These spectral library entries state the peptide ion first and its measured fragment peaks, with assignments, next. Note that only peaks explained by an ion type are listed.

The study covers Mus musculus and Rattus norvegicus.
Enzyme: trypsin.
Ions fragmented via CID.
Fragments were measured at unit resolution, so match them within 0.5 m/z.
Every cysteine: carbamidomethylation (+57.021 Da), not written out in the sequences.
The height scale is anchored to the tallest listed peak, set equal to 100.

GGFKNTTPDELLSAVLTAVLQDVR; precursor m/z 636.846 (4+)
274.11/37 y2
389.14/30 y3
517.27/60 y4
605.28/54 b6
692.93/18 y13 2+
706.26/71 b7
707.42/28 b7 13C
729.38/100 y6
800.48/26 y7
822.36/21 b16 2+
899.56/23 b18-H2O 2+
901.59/33 y8
908.49/29 b18 2+
920.03/100 y17 2+
958.00/31 b19 2+
How sure: confident, 99%